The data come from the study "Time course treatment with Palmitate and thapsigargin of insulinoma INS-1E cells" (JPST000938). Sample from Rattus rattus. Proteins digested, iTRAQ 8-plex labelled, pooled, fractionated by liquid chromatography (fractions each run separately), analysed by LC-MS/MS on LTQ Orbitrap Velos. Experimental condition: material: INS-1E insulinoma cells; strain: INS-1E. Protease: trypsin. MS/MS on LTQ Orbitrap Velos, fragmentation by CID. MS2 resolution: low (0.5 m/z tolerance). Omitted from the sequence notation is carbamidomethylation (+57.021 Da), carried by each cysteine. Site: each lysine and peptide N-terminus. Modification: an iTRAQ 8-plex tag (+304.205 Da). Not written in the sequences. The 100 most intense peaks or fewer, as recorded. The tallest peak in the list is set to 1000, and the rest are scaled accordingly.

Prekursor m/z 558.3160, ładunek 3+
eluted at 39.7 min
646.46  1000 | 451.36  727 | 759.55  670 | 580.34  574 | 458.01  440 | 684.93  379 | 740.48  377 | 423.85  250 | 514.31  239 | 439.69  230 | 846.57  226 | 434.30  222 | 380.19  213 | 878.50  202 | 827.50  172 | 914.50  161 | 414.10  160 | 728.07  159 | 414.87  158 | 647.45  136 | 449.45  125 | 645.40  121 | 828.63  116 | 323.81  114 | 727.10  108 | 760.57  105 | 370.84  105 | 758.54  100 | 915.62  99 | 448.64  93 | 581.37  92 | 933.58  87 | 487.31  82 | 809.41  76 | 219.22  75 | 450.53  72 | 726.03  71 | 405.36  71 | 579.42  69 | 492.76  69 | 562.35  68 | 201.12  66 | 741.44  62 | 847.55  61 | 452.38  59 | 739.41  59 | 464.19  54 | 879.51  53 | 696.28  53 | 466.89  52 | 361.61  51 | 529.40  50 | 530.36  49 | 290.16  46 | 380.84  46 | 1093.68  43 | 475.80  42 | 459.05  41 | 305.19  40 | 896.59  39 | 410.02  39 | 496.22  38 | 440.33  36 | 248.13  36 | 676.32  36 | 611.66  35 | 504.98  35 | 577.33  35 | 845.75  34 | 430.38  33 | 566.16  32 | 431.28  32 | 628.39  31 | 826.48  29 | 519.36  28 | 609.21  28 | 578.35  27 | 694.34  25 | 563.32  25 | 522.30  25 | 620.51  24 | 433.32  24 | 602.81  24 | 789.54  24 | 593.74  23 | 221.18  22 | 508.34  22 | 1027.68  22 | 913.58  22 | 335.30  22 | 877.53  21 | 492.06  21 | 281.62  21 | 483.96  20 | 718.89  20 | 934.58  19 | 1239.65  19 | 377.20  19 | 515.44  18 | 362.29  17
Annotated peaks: b3^2 323.81, y3^2 370.84, b4^2 380.19, b5^2 423.85, y1-H2O 433.32, b1 434.30, y1 451.36, y1 iso1 452.38, y5^2 458.01, y6^2 514.31, a2 519.36, b2-H2O 529.40, y2-H2O 562.35, y2-H2O iso1 563.32, y2 580.34, y2 iso1 581.37, y8^2 620.51, b3 646.46, b3 iso1 647.45, y3 740.48, y3 iso1 741.44, b4 759.55, b4 iso1 760.57, y4 827.50, y4 iso1 828.63, b5 846.57, b5 iso1 847.55, y5 914.50, b6 933.58, b6 iso1 934.58, y6 1027.68, b7 1093.68, y8 1239.65
First choice: ELVLSSCEK
Assignment confidence: near certain
Other contenders: none found
PTMs: only the fixed ones; Elemental formula: C58[13C]14H125N17[15N]2O23S; Calculated mass: 1671.9327 Da; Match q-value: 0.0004; From protein: BRCA2 and CDKN1A interacting protein (Bccip, D3ZB65); Protein positions: 203-211; Precursor neutral mass: 1671.926 Da; Residues the ladder does not order: L2-V3